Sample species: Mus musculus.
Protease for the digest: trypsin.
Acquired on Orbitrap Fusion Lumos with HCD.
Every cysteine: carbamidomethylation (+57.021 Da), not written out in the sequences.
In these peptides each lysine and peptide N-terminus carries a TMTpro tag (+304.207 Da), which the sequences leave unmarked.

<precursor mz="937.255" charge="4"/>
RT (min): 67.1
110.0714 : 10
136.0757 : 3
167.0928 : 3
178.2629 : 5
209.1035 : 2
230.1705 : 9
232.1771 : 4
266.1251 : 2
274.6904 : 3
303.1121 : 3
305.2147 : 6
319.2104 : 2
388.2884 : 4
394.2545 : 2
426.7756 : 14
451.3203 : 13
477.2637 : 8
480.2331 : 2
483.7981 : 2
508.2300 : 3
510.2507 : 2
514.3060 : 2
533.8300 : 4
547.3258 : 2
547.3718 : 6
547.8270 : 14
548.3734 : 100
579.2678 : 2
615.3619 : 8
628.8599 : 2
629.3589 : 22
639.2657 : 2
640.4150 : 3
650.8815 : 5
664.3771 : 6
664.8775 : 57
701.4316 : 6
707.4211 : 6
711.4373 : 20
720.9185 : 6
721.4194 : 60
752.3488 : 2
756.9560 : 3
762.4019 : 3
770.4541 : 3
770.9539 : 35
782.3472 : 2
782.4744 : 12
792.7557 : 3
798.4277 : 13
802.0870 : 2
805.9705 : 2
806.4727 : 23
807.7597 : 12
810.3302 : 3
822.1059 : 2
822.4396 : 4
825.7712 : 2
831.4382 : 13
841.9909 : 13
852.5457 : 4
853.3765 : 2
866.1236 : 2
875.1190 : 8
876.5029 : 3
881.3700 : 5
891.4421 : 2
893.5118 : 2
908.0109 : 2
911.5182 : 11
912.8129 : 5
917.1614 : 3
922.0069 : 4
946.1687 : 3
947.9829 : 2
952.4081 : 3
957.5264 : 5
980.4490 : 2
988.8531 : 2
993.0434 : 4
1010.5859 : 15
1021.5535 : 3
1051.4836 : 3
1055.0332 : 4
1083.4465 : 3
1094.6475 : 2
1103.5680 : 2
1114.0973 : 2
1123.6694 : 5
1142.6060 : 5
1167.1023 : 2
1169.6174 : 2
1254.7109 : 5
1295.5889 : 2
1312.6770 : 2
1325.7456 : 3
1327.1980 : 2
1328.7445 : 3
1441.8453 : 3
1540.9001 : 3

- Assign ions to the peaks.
  - y1 +K, 451.32
- y2 +P, 548.37
- y2(2+), 274.69
- y3 +Y, 711.44
- y4 +A, 782.47
- y5 +E, 911.52
- y6 +V, 1010.59
- y7 +I, 1123.67
- y8 +M, 1254.71
- y9 +A, 1325.75
- y19(2+), 1103.57
- b2 +KD, 852.55
- b2(2+), 426.78
- b4(2+) +GG, 483.80
- b5 +Q, 1094.65
- b5(2+), 547.83
- b6(2+) +Y, 629.36
- b7 +A, 1328.74
- b7(2+), 664.88
- b8(2+) +L, 721.42
- b9 +V, 1540.90
- b9(2+), 770.95
- b10(2+) +A, 806.47
- b11(2+) +A, 841.99
- b12(2+) +C, 922.01
- b13(2+) +A, 957.53
- b14(2+) +A, 993.04
- b15(2+) +G, 1021.55
- b17(2+) +GQ, 1114.10
- b18(2+) +G, 1142.61
- b19(3+) +H, 807.76
- b20(3+) +A, 831.44
- b21(3+) +M, 875.12
- b22(3+) +I, 912.81
- b24(3+) +VE, 988.85
- y5-H2O, 893.51
- internal-HA, 209.10
- internal-GHA, 266.13
- internal-AAC, 303.11
- H immonium, 110.07
- Y immonium, 136.08
- cleaved tag, 305.21

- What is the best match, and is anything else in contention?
  KDGGQYALVAACAAGGQGHAMIVEAYPK
Confidence: very strong, 99%